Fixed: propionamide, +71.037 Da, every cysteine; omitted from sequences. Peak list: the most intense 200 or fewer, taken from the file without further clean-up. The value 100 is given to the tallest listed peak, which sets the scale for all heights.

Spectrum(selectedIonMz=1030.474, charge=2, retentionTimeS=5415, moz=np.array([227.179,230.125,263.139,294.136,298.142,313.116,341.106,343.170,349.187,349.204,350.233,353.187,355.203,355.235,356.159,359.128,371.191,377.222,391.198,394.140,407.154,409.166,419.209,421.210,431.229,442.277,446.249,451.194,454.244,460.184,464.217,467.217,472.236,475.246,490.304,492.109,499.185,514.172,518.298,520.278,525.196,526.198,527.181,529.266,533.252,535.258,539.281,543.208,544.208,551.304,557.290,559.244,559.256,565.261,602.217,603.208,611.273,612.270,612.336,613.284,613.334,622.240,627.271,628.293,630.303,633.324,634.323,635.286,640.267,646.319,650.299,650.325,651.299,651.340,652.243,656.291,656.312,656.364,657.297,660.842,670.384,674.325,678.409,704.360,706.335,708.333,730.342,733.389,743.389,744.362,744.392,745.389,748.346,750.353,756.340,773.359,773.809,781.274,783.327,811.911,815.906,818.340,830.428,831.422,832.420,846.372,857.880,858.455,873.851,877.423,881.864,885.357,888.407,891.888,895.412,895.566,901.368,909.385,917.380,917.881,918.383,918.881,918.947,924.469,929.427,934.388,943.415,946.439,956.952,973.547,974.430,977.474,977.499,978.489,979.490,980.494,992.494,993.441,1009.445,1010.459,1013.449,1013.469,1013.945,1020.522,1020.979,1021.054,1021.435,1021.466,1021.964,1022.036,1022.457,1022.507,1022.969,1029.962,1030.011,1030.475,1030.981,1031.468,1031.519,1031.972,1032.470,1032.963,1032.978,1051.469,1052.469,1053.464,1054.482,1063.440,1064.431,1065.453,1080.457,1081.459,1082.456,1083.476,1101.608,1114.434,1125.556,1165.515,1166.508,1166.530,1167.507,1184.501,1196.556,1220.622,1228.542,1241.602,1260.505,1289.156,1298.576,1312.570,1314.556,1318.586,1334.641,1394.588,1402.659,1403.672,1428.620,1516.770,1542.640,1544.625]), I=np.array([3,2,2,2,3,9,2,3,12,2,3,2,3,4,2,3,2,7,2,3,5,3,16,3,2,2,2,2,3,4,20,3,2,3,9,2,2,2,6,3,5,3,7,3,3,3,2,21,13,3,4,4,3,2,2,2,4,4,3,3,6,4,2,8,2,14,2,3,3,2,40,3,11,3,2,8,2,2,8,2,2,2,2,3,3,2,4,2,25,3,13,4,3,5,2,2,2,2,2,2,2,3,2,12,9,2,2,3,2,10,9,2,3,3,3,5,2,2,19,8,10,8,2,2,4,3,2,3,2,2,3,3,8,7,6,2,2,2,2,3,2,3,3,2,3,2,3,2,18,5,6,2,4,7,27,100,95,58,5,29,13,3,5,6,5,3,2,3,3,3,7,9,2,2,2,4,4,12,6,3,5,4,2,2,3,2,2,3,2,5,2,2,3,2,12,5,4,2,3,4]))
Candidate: LLAGYDDFNCNIWDAMK, secure
Modifications: only the fixed ones | Theoretical neutral mass: 2058.9179 Da | Intensity explained: 22% | Bonds covered: 12 of 16 | Taxon: Homo sapiens | Order not shown by the fragments: N11-I12, A15-K17
Labelled peaks:
227.179: b2
349.187: y3
355.235: b4
407.154: int. AGYD
464.217: y4
490.304: a5
518.298: b5
633.324: b6
634.323: b6 M+1
650.299: y5
651.299: y5 M+1
730.342: b7-H2O
748.346: b7
877.423: y7
881.864: y14^2
895.412: b8
917.380: y15^2
917.881: y15^2 M+1
918.383: y15^2 M+2
918.881: y15^2 M+3
1009.445: b9
1021.466: precursor-H2O^2
1021.964: precursor-NH3^2
1051.469: y8
1052.469: y8 M+1
1053.464: y8 M+2
1165.515: y9
1166.508: y9 M+1
1167.507: y9 M+2
1312.570: y10
1542.640: y12

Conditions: Organism: Homo sapiens. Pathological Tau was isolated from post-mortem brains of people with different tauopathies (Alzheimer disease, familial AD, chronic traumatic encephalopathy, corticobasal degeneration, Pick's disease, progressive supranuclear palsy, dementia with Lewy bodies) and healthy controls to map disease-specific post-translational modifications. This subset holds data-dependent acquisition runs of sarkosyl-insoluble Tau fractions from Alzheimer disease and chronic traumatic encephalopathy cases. Experimental condition: material: cerebral cortex; clinical group: chronic traumatic encephalopathy; extract: sarkosyl-insoluble fraction. Protein cleavage by trypsin. The peptides were measured on timsTOF Pro.